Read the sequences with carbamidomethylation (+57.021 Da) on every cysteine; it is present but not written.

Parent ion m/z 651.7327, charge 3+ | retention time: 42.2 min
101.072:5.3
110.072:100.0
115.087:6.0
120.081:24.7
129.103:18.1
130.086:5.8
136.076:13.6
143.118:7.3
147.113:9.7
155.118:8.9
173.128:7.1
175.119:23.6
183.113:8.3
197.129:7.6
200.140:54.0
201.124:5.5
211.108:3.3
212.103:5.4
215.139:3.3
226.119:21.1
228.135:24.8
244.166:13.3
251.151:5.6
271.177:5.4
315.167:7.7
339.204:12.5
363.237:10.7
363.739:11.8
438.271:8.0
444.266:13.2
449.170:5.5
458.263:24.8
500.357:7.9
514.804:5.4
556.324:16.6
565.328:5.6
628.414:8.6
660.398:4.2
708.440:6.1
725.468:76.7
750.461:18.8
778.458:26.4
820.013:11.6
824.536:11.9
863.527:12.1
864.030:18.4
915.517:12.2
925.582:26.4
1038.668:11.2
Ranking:
#1 NLSPRPIHLTVPQLVLR - almost certain
Modified residues: none
Formula: C89H153N27O22
Calculated monoisotopic mass: 1952.1683 Da
Share of listed intensity explained: 81%
Bond coverage: 10 of 16
Order taken from the database: N1-L2, P4-I7, L14-L16
Labelled peaks:
- immonium Q, 101.07
- immonium H, 110.07
- internal-LS-CO, 173.13
- y(1)+, 175.12
- internal-LS-H2O, 183.11
- internal-VP, 197.13
- a(2)+, 200.14
- internal-LS, 201.12
- b(2)-NH3+, 211.11
- internal-LT, 215.14
- internal-PQ, 226.12
- b(2)+, 228.14
- internal-IH, 251.15
- y(2)-NH3+, 271.18
- b(3)+, 315.17
- internal-PQL, 339.20
- y(6)++, 363.24
- internal-VPQL, 438.27
- b(8)++, 458.26
- y(4)+, 500.36
- b(9)++, 514.80
- b(10)-H2O++, 556.32
- b(10)++, 565.33
- y(5)+, 628.41
- y(6)-NH3+, 708.44
- y(6)+, 725.47
- a(7)+, 750.46
- b(7)+, 778.46
- y(14)++, 820.01
- y(7)+, 824.54
- y(15)++, 863.53
- y(15)++ isotope, 864.03
- b(8)+, 915.52
- y(8)+, 925.58
- y(9)+, 1038.67

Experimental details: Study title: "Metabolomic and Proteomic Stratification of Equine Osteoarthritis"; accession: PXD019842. This one is from Equus caballus. Synovial fluid from horses with varying osteoarthritis severity was analysed by label-free proteomics, both native and after ProteoMiner depletion. The study aims to find protein markers that stratify osteoarthritis severity. Experimental condition: material: synovial fluid; extract: native (no depletion). Cleavage enzyme: trypsin. Acquisition instrument: Q Exactive.